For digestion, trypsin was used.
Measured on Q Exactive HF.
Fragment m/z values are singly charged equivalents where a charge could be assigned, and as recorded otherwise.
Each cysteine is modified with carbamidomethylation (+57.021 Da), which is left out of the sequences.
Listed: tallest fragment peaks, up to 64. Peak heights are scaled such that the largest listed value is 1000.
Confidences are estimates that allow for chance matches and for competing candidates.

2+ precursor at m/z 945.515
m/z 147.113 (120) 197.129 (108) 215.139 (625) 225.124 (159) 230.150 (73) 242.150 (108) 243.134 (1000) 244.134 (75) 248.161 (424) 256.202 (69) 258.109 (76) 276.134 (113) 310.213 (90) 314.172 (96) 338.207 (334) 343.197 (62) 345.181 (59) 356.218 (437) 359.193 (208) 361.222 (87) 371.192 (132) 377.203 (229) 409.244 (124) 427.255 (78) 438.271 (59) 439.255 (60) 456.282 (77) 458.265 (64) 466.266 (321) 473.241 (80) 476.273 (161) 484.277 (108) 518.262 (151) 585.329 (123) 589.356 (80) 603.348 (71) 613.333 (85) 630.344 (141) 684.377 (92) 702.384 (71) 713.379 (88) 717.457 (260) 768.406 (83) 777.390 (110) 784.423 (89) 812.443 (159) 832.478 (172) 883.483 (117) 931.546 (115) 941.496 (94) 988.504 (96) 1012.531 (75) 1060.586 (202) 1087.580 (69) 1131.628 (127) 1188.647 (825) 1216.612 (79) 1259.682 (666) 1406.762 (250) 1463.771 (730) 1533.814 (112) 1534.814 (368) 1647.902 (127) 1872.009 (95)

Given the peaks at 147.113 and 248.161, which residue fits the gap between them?
Gap 101.048: threonine (T), residue mass 101.048.

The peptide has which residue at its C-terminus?
The residue is lysine (K).

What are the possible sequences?
ELLAGFAGAEVDKLVETK
Reliability: confident

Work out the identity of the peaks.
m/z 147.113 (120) [y1+] 197.129 (108) [?] 215.139 (625) [a2+] 225.124 (159) [b2-H2O+] 230.150 (73) [y2-H2O+] 242.150 (108) [internal LAG] 243.134 (1000) [b2+] 244.134 (75) [?] 248.161 (424) [y2+] 256.202 (69) [?] 258.109 (76) [internal GAE] 276.134 (113) [internal AGF] 310.213 (90) [?] 314.172 (96) [?] 338.207 (334) [b3-H2O+] 343.197 (62) [internal VDK] 345.181 (59) [?] 356.218 (437) [b3+] 359.193 (208) [y3-H2O+] 361.222 (87) [?] 371.192 (132) [?] 377.203 (229) [y3+] 409.244 (124) [b4-H2O+] 427.255 (78) [b4+] 438.271 (59) [?] 439.255 (60) [?] 456.282 (77) [a5+] 458.265 (64) [y4-H2O+] 466.266 (321) [b5-H2O+] 473.241 (80) [?] 476.273 (161) [y4+] 484.277 (108) [b5+] 518.262 (151) [?] 585.329 (123) [?] 589.356 (80) [y5+] 603.348 (71) [?] 613.333 (85) [b6-H2O+] 630.344 (141) [y12++] 684.377 (92) [b7-H2O+] 702.384 (71) [b7+] 713.379 (88) [?] 717.457 (260) [y6+] 768.406 (83) [?] 777.390 (110) [?] 784.423 (89) [?] 812.443 (159) [?] 832.478 (172) [y7+] 883.483 (117) [?] 931.546 (115) [y8+] 941.496 (94) [?] 988.504 (96) [?] 1012.531 (75) [?] 1060.586 (202) [y9+] 1087.580 (69) [?] 1131.628 (127) [y10+] 1188.647 (825) [y11+] 1216.612 (79) [?] 1259.682 (666) [y12+] 1406.762 (250) [y13+] 1463.771 (730) [y14+] 1533.814 (112) [?] 1534.814 (368) [y15+] 1647.902 (127) [y16+] 1872.009 (95) [?]